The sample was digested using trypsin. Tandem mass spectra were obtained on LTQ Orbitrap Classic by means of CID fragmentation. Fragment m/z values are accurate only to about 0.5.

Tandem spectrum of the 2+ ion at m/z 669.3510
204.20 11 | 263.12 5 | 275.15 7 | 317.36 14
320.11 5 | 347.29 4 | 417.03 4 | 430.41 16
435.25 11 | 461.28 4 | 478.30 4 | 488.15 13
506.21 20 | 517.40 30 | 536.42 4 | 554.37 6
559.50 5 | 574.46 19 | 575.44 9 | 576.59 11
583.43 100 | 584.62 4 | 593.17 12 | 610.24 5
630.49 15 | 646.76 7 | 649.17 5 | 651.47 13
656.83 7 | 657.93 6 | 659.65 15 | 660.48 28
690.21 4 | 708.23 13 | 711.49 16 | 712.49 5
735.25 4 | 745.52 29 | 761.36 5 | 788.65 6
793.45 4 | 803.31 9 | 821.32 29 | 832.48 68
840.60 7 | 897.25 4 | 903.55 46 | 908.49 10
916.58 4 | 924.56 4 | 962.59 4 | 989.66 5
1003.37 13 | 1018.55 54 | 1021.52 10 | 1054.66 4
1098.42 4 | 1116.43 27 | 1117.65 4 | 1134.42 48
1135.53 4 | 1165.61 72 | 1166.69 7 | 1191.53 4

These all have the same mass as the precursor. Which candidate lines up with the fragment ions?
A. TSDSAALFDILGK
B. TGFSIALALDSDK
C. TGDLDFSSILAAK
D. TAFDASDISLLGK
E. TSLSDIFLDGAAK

Answer: D
Matched b and y ions stand at 11 for A, 7 for B, 2 for C, 22 for D and 4 for E.

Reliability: 99%
Assignments:
mz,ion
204.20,y(2)
317.36,y(3)
320.11,b(3)
430.41,y(4)
435.25,b(4)
478.30,a(5)
488.15,b(5)-H2O
506.21,b(5)
517.40,y(5)
574.46,y(11)-H2O++
583.43,y(11)++
593.17,b(6)
630.49,y(6)
660.48,parent-H2O++
690.21,b(7)-H2O
708.23,b(7)
745.52,y(7)
793.45,a(8)
803.31,b(8)-H2O
821.32,b(8)
832.48,y(8)
903.55,y(9)
908.49,b(9)
1003.37,b(10)-H2O
1018.55,y(10)
1021.52,b(10)
1116.43,b(11)-H2O
1134.42,b(11)
1135.53,b(11) M+1
1165.61,y(11)
1166.69,y(11) M+1
1191.53,b(12)